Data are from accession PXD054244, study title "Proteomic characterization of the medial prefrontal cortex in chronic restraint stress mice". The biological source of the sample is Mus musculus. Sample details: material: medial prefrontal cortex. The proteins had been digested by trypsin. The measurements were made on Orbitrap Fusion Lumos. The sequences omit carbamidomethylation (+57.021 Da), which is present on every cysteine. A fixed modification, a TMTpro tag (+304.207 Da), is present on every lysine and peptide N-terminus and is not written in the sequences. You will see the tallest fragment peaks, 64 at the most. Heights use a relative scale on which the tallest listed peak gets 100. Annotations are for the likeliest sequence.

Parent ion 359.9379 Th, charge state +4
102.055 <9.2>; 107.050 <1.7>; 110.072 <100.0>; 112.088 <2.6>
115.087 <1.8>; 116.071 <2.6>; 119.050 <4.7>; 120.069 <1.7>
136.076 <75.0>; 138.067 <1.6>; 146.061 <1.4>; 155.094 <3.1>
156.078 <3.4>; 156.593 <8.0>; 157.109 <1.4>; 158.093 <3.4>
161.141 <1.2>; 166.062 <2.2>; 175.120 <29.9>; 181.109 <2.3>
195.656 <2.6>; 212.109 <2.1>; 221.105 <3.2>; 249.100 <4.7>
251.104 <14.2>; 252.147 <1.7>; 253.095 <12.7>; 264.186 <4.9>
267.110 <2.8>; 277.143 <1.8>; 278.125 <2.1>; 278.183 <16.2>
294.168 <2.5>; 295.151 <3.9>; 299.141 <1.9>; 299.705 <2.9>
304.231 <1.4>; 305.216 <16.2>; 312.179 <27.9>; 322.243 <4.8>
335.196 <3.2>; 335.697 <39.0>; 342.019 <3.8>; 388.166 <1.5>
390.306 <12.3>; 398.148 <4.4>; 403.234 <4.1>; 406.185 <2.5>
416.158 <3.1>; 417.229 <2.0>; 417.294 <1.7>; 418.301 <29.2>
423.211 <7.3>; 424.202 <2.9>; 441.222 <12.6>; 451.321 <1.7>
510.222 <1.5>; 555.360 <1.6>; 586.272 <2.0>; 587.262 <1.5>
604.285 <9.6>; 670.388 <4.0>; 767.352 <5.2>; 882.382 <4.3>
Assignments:
175.120,y1 +R
312.179,y2 +H
156.593,y2 2+
441.222,y3 +E
604.285,y4 +Y
767.352,y5 +Y
882.382,y6 +D
510.222,y7 2+ +H
418.301,b1 +I
555.360,b2 +H
278.183,b2 2+
670.388,b3 +D
335.697,b3 2+
417.229,b4 2+ +Y
157.109,y1-H2O
158.093,y1-NH3
294.168,y2-H2O
295.151,y2-NH3
423.211,y3-H2O
212.109,y3-H2O 2+
586.272,y4-H2O
587.262,y4-NH3
390.306,a1
249.100,internal EH-H2O
253.095,internal HD
267.110,internal EH
416.158,internal HDY
102.055,Imm-E
110.072,Imm-H
112.088,Imm-R-NH3
136.076,Imm-Y
305.216,tag ion
Best hit: IHDYYEHR
ID confidence: firm
PTMs: only the fixed ones; Formula: C59[13C]7H94N16[15N]2O18; Precursor mass error: +3.9 ppm; Matched intensity: 83%; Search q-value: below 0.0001; Precursor neutral mass: 1435.722 Da; Order taken from the database: none